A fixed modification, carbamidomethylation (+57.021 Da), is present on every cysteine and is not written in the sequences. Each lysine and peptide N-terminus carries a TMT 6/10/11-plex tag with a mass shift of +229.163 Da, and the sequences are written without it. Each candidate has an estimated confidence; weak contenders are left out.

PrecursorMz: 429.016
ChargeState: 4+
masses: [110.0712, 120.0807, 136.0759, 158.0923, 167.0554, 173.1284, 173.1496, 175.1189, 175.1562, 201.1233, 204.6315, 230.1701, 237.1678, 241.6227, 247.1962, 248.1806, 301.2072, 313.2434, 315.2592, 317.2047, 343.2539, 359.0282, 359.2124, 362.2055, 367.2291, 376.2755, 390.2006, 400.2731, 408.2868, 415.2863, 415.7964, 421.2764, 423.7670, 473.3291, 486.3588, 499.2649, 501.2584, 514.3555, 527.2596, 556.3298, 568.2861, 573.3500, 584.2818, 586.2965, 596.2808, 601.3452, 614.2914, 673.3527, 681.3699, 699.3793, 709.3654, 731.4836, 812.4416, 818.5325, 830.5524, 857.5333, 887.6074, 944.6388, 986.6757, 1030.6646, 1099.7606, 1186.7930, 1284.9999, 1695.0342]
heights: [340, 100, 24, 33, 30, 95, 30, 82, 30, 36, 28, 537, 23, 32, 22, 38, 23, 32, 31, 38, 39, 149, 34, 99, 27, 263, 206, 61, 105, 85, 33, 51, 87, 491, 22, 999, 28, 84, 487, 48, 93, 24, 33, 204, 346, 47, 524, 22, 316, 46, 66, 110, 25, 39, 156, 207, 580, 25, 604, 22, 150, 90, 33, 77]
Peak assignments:
110.0712	imm(H)
173.1284	internal SL-CO
201.1233	internal SL
230.1701	tag ion
237.1678	y(2) 2+
362.2055	a(1)
376.2755	y(1)
390.2006	b(1)
415.2863	internal GK
415.7964	y(3) 2+
473.3291	y(2)
499.2649	a(2)
514.3555	internal VGK
527.2596	b(2)
586.2965	a(3)
596.2808	b(3)-H2O
614.2914	b(3)
709.3654	b(4)-H2O
887.6074	y(4)
986.6757	y(5)
1099.7606	y(6)
1186.7930	y(7)
Proposed sequence: CHSLVGKPK
Conf.: near certain, 99%
PTMs: only the fixed ones
Calculated mass: 1712.0376 Da
Explained intensity: 72%
Bond coverage: 8 of 8
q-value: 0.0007
Source protein: Caspase-6 (CASP6, P55212)
Position in protein: 148-156
Protein's organism: Homo sapiens
Order not fixed by the main ion series: none

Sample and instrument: The sample derives from Homo sapiens. Recorded for this sample: material: esophageal biopsy; multiplexed: Barrett's esophagus, paired adjacent normal and non-Barrett's control biopsies. Protease for the digest: trypsin. For these measurements the instrument was Q Exactive HF-X. Note that fragments of known charge are reported as if singly charged.